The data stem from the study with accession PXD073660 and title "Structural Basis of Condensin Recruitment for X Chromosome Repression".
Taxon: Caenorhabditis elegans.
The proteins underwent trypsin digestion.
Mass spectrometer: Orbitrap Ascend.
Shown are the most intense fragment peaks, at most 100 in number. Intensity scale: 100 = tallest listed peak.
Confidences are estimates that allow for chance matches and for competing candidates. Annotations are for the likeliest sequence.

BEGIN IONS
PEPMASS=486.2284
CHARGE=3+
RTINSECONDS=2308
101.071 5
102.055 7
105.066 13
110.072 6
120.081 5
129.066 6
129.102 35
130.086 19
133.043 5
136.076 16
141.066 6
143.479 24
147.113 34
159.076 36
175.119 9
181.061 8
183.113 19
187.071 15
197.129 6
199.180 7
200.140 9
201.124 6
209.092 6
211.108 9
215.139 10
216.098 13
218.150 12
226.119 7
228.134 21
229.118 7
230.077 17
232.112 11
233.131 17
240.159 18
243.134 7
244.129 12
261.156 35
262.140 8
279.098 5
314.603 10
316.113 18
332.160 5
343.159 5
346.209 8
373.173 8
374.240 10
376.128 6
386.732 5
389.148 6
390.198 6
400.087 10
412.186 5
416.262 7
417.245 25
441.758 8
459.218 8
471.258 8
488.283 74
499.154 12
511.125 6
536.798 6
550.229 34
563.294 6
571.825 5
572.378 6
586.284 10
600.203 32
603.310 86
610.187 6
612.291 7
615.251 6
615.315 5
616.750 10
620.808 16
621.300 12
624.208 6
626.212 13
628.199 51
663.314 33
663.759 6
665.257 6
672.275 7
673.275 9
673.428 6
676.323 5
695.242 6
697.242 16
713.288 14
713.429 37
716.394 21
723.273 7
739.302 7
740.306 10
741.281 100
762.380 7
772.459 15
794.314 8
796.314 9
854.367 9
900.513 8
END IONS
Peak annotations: imm(Q) 101.071, y1-H2O 129.102, y1-NH3 130.086, imm(C(cam)) 133.043, y1 147.113, b2 216.098, y2-NH3 244.129, y2 261.156, IDN internal 343.159, y3 374.240, b3 376.128, y4-NH3 471.258, y4 488.283, y5-NH3 586.284, a5 600.203, y5 603.310, b5-H2O 610.187, y10-H2O^2 612.291, b5 628.199, y11-H2O^2 676.323, a6 713.288, y6 716.394, b6-H2O 723.273, b6 741.281, b7 854.367
Proposed peptide: SQC(+57.02)VELIDNINK + an aluminium ion in place of three protons (+23.958 Da) (site open)
ID confidence: 90%